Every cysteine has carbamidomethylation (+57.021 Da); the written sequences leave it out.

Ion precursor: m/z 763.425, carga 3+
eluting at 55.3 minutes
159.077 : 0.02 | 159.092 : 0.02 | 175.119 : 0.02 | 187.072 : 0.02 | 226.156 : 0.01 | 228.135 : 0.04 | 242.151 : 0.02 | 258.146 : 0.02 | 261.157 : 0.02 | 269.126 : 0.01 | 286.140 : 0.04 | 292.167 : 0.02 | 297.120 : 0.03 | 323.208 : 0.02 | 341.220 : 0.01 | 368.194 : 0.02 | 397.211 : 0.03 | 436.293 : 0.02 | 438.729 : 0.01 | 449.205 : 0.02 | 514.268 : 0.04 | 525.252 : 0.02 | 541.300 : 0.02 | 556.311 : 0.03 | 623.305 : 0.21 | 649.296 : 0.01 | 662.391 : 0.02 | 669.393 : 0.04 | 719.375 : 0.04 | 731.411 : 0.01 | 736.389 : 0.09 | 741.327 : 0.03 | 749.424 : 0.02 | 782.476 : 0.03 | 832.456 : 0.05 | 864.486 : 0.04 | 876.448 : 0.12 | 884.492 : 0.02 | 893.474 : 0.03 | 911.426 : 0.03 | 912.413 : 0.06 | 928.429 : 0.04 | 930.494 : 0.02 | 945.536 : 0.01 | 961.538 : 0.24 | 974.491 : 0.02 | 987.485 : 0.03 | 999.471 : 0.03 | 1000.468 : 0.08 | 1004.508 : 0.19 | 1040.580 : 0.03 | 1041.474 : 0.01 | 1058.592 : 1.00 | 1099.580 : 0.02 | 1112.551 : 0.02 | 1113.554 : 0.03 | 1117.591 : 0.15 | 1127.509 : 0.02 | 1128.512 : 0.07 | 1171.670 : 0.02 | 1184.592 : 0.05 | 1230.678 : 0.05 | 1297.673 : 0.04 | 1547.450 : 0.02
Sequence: GDIYKGELQLIPPKLPESYK, 0.99
Modified residues: none; Theoretical neutral mass: 2287.2464 Da; Share of listed intensity explained: 69%; Bonds covered: 11 of 19; Source protein: Pyruvate, phosphate dikinase (ppdK, A0A0B7GVS2)
Ions assigned:
159.077	int(GE-CO)
187.072	int(GE)
226.156	int(PK)
242.151	int(LQ)
258.146	a3
286.140	b3
292.167	y2-H2O
323.208	int(PPK)
397.211	y3
436.293	int(IPPK)
438.729	b8++
449.205	b4
623.305	y5
662.391	int(PPKLPE)
736.389	y6
864.486	y7
876.448	b8
961.538	y8
987.485	b9-NH3
1004.508	b9
1040.580	y9-H2O
1058.592	y9
1099.580	b10-H2O
1117.591	b10
1171.670	y10
1230.678	b11

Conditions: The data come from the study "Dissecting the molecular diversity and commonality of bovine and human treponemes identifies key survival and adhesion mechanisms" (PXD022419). Recorded for this sample: organism: Treponema phagedenis; material: cell pellet. Digestion of the proteins employed trypsin. Recorded on Q Exactive.